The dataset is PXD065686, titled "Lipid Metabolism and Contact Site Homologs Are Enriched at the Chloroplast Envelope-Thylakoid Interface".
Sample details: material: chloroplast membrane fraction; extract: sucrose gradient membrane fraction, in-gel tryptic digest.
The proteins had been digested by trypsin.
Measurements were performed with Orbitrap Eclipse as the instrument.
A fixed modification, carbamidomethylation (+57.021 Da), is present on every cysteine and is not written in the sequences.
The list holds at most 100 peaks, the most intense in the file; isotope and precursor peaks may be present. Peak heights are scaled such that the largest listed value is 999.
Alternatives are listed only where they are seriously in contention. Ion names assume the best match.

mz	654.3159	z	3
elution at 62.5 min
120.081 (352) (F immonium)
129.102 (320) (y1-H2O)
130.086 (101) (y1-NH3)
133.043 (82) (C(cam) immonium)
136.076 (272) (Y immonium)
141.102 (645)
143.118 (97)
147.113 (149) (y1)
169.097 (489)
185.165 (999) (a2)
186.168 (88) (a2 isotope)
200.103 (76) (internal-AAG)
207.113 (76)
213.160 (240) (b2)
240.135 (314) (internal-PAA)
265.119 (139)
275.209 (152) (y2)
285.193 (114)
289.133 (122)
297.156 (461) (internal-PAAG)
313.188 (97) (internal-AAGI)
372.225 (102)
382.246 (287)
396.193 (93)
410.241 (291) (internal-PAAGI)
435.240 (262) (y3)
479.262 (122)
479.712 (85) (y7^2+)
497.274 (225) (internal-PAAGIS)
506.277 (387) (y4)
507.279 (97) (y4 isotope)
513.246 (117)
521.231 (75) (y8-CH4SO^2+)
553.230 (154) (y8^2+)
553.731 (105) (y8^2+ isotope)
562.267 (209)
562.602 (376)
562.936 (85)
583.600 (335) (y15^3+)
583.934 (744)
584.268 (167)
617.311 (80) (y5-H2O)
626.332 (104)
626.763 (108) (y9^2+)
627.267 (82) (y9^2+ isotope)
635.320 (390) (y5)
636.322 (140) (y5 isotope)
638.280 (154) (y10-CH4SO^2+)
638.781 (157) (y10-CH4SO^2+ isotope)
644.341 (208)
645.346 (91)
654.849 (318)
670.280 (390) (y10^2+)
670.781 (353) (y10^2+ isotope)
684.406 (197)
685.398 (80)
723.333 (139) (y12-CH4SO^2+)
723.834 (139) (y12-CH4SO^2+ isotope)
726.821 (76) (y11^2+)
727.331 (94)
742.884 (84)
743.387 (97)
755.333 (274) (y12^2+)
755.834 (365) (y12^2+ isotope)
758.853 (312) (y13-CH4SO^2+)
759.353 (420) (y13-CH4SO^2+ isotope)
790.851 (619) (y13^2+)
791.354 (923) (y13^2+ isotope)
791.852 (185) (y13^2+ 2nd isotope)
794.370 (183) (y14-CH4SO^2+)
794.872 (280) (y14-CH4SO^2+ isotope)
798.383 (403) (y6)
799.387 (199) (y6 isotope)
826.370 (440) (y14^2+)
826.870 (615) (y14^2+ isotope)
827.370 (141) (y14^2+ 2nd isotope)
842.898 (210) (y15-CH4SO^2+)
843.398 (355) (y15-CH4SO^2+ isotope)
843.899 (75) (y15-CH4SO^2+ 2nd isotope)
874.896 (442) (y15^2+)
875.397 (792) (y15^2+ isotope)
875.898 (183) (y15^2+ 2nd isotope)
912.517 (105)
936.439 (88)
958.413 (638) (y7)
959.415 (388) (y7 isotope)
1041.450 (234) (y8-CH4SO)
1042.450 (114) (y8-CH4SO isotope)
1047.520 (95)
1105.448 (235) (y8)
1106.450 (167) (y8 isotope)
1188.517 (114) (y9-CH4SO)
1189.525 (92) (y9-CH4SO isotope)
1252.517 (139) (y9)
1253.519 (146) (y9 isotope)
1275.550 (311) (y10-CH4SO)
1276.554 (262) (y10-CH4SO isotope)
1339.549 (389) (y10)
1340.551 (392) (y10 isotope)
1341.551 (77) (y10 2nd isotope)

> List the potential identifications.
{"LVPAAGISFM[Oxidation]CYEACKK": "confident, 99%"}